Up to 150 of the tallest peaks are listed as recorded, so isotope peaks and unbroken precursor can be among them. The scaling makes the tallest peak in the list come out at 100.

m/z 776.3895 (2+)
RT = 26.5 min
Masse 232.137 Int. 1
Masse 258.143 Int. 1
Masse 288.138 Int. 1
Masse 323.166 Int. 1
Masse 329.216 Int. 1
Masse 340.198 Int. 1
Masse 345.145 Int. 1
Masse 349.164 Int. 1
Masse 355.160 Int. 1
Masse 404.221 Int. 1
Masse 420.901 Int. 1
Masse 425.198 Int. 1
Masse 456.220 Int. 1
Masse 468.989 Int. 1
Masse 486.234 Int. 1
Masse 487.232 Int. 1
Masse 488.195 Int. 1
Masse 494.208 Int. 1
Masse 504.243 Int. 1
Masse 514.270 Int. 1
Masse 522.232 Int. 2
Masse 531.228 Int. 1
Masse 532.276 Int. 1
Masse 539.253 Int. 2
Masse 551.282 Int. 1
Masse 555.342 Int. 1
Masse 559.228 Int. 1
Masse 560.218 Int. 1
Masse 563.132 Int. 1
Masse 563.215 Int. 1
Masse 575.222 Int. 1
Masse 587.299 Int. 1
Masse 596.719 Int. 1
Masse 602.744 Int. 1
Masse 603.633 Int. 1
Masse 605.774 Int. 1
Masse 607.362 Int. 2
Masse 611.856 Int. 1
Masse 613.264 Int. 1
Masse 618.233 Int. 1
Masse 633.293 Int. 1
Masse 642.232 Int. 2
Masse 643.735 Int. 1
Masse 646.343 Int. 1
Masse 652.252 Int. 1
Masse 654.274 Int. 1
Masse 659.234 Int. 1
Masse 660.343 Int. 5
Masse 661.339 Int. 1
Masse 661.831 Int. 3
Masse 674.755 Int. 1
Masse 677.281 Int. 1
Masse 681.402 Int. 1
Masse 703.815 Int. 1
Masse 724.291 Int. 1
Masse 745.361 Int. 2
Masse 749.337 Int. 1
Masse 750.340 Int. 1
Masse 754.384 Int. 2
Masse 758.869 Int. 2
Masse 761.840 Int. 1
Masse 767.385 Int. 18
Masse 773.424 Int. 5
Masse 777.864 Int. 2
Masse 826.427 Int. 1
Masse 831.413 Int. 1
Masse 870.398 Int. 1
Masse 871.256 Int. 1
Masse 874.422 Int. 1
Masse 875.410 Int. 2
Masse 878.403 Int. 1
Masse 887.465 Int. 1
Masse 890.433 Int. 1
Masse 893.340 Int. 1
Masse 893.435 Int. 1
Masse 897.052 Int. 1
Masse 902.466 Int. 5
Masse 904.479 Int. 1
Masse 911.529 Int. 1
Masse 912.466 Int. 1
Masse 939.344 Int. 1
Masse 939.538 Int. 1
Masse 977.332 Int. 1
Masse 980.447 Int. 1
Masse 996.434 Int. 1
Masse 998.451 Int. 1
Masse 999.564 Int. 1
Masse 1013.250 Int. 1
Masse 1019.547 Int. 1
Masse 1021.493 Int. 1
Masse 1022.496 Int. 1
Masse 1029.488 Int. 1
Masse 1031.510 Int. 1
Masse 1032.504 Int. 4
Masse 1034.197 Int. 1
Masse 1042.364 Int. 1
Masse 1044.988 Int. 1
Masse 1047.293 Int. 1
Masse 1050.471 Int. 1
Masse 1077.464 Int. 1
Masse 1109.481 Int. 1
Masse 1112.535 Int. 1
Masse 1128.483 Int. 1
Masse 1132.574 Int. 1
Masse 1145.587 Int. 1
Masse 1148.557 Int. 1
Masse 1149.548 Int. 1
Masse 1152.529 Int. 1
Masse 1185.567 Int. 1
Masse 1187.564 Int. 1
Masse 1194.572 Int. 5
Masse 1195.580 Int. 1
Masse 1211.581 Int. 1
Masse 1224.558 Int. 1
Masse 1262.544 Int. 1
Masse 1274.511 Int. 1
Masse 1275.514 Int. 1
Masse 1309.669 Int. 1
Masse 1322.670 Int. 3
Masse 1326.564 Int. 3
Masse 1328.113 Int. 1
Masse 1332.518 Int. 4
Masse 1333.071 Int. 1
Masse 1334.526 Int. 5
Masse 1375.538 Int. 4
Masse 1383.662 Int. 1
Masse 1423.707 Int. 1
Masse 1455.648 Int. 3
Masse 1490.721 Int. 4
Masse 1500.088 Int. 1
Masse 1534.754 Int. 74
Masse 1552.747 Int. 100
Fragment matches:
mz,ion
232.137,y2 +GR
404.221,y4 +TA
532.276,y5 +Q
660.343,y6 +Q
773.424,y7 +L
902.466,y8 +E
1031.510,y9 +E
1194.572,y10 +Y
1322.670,y11 +K
661.831,y11^2+
1423.707,y12 +T
1148.557,b9
514.270,y5-H2O
340.198,b3-H2O
504.243,b4-NH3
633.293,b5-NH3
874.422,b7-H2O
875.410,b7-NH3
767.385,precursor-H2O^2+
1195.580,y10 isotope
Candidates:
  QTKYEELQQTAGR (98%)
Theoretical neutral mass: 1550.7689 Da | Mass error: -2.9 ppm | Intensity explained: 16% | Bonds covered: 10 of 12 | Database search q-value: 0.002 | Protein: Keratin, type II cytoskeletal 5 (KRT5, P13647) | Protein positions: 362-374 | Taxon: Homo sapiens | Measured neutral mass: 1550.764 Da

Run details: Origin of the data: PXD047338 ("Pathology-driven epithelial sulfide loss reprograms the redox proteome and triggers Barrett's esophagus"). The sample is from Homo sapiens. Conditions of this sample: material: esophageal biopsy. Peptides were produced with trypsin as the protease. Acquisition instrument: timsTOF Pro 2.